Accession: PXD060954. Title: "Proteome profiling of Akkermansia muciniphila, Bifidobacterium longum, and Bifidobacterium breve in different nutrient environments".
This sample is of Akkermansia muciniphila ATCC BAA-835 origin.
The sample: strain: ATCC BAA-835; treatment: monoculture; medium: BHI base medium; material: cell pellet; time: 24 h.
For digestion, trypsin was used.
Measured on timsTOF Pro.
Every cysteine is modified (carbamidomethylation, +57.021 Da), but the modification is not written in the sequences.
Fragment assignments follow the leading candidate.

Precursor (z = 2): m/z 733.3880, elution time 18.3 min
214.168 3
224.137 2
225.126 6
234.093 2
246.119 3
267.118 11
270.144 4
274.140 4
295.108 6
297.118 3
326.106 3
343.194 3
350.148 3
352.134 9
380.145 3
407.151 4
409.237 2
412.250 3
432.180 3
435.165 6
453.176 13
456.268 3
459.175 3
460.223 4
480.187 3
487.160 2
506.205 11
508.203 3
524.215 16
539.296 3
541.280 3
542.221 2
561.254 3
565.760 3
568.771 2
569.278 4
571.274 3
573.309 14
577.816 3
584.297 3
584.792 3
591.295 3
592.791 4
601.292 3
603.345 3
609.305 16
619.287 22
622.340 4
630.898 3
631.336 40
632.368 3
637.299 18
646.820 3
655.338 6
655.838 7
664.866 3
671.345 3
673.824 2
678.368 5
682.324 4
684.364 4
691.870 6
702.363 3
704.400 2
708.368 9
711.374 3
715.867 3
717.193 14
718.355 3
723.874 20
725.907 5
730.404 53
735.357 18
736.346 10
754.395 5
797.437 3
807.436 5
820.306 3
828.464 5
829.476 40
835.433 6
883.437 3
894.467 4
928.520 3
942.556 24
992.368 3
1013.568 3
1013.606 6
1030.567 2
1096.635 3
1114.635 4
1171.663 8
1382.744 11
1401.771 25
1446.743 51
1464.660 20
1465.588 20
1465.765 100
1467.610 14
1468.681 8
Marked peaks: 631.336 y6; 730.404 y7; 829.476 y8; 942.556 y9; 1013.606 y10; 1114.635 y11; 1171.663 y12; 295.108 b2; 352.134 b3; 453.176 b4; 524.215 b5; 637.299 b6; 835.433 b8; 1096.635 y11-18; 577.816 y12-17^2; 435.165 b4-18; 506.205 b5-18; 619.287 b6-18; 718.355 b7-18; 267.118 a2; 609.305 a6; 807.436 a8; 1465.765 precursor; 343.194 internal-GTAL
Suggested sequence: M[+15.9949]FGTALVVGNEAIK, firm, 99%
PTMs: oxidation on M1
Error: -2.2 ppm
Bonds covered: 7 of 13
Protein's organism: Akkermansia muciniphila
Precursor neutral mass: 1464.761 Da